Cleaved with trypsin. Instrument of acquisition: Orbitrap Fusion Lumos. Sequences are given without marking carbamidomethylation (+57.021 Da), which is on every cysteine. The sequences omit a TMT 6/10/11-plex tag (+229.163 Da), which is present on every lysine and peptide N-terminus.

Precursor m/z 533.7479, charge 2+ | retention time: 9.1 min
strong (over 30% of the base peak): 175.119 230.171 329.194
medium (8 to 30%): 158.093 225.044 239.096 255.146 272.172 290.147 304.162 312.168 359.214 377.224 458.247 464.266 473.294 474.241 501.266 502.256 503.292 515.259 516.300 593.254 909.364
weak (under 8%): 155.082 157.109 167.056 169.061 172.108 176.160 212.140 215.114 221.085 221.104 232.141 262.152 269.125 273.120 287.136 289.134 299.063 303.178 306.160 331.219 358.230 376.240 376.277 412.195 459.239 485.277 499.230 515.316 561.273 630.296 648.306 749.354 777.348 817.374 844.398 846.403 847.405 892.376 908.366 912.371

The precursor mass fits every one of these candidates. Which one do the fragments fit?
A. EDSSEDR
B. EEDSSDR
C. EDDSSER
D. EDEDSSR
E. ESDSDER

Option A. Ion types: b and y; matched: 9 for A, 5 for B, 6 for C, 6 for D and 6 for E.

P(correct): 98%
Fragment annotation: 175.119: y1 | 290.147: y2 | 593.254: y5 | 359.214: b1 | 474.241: b2 | 561.273: b3 | 648.306: b4 | 777.348: b5 | 892.376: b6 | 157.109: y1-H2O | 158.093: y1-NH3 | 273.120: y2-NH3 | 630.296: b4-H2O | 331.219: a1 | 749.354: a5 | 230.171: whole tag